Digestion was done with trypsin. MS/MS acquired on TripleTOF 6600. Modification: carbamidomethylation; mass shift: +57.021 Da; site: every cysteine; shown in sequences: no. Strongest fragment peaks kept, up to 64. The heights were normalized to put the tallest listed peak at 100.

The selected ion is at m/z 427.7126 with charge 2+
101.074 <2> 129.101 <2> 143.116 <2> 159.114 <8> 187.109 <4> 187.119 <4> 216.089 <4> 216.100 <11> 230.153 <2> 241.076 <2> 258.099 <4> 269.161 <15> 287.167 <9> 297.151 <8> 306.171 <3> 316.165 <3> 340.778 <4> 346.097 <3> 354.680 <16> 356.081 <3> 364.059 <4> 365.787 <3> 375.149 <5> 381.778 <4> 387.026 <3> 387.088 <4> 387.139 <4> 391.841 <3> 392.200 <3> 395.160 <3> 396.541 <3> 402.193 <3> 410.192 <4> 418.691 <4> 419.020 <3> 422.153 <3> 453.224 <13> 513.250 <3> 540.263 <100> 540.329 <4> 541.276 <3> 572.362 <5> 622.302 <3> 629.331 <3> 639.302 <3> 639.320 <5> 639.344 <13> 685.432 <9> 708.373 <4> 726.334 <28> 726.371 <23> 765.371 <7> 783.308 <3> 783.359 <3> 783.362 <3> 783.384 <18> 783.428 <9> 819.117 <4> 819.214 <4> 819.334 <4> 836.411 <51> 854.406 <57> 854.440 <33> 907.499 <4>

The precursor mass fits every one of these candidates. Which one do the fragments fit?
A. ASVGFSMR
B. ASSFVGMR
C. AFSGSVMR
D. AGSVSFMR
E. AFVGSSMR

AGSVSFMR, candidate D. Matched ions (b and y): 3 for A, 2 for B, 2 for C, 8 for D and 2 for E.

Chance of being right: 0.95
Ions assigned:
mz,ion
216.100,b3
297.151,b4-H2O
354.680,y6-H2O 2+
392.200,y7 2+
402.193,b5
453.224,y3
540.263,y4
622.302,y5-NH3
639.320,y5
726.371,y6
765.371,y7-H2O
783.384,y7